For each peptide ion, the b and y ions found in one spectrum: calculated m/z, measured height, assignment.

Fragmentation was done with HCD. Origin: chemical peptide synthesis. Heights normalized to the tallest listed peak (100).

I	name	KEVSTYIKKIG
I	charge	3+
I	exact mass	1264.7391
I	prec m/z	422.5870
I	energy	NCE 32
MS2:
(159.113, 8) [y3++],
(189.123, 21) [y2],
(258.145, 8) [b2],
(279.702, 21) [y5++],
(317.218, 76) [y3],
(357.213, 18) [b3],
(361.234, 16) [y6++],
(411.758, 18) [y7++],
(444.245, 13) [b4],
(445.313, 100) [y4],
(455.274, 34) [y8++],
(504.808, 13) [y9++],
(545.293, 37) [b5],
(558.397, 47) [y5],
(569.329, 16) [y10++],
(708.356, 18) [b6],
(721.461, 26) [y6],
(909.540, 18) [y8],
(949.535, 8) [b8]

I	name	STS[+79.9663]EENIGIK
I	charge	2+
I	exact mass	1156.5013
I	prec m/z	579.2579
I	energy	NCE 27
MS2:
(147.113, 36) [y1],
(189.087, 71) [b2],
(260.197, 11) [y2],
(317.218, 69) [y3],
(356.085, 5) [b3],
(430.302, 18) [y4],
(535.742, 13) [y9++],
(544.345, 36) [y5],
(673.388, 70) [y6],
(728.213, 3) [b6],
(802.430, 47) [y7],
(841.298, 3) [b7],
(969.429, 100) [y8]

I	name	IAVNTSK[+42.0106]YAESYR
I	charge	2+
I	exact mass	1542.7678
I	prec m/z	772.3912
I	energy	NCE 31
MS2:
(175.119, 10) [y1],
(185.128, 79) [b2],
(284.197, 12) [b3],
(338.182, 7) [y2],
(398.240, 5) [b4],
(425.214, 30) [y3],
(479.735, 5) [y7++],
(499.287, 3) [b5],
(523.251, 3) [y8++],
(554.257, 23) [y4],
(573.775, 4) [y9++],
(625.294, 49) [y5],
(630.796, 3) [y10++],
(680.331, 2) [y11++],
(788.357, 86) [y6],
(958.463, 51) [y7],
(1045.495, 90) [y8],
(1146.543, 70) [y9],
(1260.585, 100) [y10],
(1359.654, 30) [y11],
(1430.691, 11) [y12]

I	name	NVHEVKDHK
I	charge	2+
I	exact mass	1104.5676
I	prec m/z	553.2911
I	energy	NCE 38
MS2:
(147.113, 100) [y1],
(284.172, 49) [y2],
(351.178, 33) [b3],
(399.199, 10) [y3],
(446.735, 27) [y7++],
(480.220, 25) [b4],
(527.294, 9) [y4],
(626.362, 17) [y5],
(755.405, 42) [y6],
(892.464, 37) [y7]

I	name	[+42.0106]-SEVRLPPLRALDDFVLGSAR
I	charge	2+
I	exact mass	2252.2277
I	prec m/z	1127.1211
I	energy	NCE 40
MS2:
(130.050, 7) [b1],
(175.119, 46) [y1],
(246.156, 6) [y2],
(259.092, 14) [b2],
(358.161, 27) [b3],
(390.210, 16) [y4],
(503.294, 11) [y5],
(514.262, 68) [b4],
(582.306, 5) [y11++],
(627.346, 18) [b5],
(695.396, 38) [b12++],
(749.430, 100) [y7],
(752.910, 42) [b13++],
(813.952, 10) [y15++],
(864.457, 92) [y8],
(979.484, 8) [y9],
(1040.065, 17) [b19++],
(1163.605, 11) [y11],
(1274.758, 6) [b11],
(1389.785, 11) [b12]

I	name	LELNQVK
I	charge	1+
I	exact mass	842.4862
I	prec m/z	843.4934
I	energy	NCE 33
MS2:
(147.113, 12) [y1],
(243.134, 100) [b2],
(246.181, 20) [y2],
(374.240, 32) [y3],
(470.261, 48) [b4],
(488.283, 61) [y4],
(598.320, 61) [b5],
(601.367, 62) [y5],
(697.388, 17) [b6],
(730.409, 14) [y6]

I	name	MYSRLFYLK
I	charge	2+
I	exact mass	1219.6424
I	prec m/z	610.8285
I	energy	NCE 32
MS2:
(147.113, 77) [y1],
(260.197, 35) [y2],
(295.111, 5) [b2],
(399.702, 6) [b6++],
(423.260, 11) [y3],
(481.234, 3) [b7++],
(538.244, 11) [b4],
(545.308, 7) [y8++],
(570.329, 5) [y4],
(651.328, 9) [b5],
(798.397, 45) [b6],
(926.546, 23) [y7],
(961.460, 100) [b7],
(1074.544, 49) [b8],
(1089.609, 16) [y8]

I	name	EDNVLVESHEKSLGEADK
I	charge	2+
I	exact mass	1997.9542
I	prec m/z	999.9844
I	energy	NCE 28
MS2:
(147.113, 15) [y1],
(333.177, 28) [y3],
(359.120, 46) [b3],
(458.188, 68) [b4],
(519.241, 40) [y5],
(571.272, 32) [b5],
(670.341, 20) [b6],
(714.852, 21) [y13++],
(719.357, 50) [y7],
(771.394, 38) [y14++],
(820.928, 15) [y15++],
(847.452, 38) [y8],
(869.418, 17) [b16++],
(877.950, 57) [y16++],
(926.932, 42) [b17++],
(935.463, 15) [y17++],
(976.495, 33) [y9],
(1023.474, 17) [b9],
(1113.553, 29) [y10],
(1152.517, 16) [b10],
(1200.585, 47) [y11],
(1280.612, 20) [b11],
(1329.628, 100) [y12],
(1428.697, 71) [y13],
(1541.781, 43) [y14]